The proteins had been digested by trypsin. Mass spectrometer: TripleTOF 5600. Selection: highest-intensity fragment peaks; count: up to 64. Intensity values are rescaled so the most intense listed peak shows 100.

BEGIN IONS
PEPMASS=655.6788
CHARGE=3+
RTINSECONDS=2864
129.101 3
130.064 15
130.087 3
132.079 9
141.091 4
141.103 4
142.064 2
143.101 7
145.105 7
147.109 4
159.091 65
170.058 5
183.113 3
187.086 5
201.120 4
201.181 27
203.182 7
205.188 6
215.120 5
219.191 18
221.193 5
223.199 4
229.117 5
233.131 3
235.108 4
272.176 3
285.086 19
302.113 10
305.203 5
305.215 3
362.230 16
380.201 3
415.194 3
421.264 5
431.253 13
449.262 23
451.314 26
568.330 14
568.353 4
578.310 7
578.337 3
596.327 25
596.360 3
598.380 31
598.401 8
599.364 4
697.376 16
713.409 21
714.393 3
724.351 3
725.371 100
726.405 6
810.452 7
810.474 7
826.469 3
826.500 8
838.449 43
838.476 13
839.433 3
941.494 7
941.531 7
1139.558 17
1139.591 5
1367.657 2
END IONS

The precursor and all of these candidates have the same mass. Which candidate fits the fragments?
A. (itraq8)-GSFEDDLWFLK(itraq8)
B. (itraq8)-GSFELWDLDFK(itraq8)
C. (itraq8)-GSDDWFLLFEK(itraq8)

It is B, (itraq8)-GSFELWDLDFK(itraq8). The b and y ion matches total 5 for A, 12 for B and 3 for C.

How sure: 99%
Peak identities: {"imm. W": 159.091, "internal DL-28": 201.120, "internal DL": 229.117, "internal SF": 235.108, "internal WD": 302.113, "b1": 362.230, "internal LWD": 415.194, "a2": 421.264, "b2-18": 431.253, "b2": 449.262, "y1": 451.314, "a3": 568.330, "b3-18": 578.310, "b3": 596.327, "y2": 598.380, "a4": 697.376, "y3": 713.409, "b4": 725.371, "y4": 826.500, "b5": 838.449, "y5": 941.531, "b7": 1139.558, "b9": 1367.657}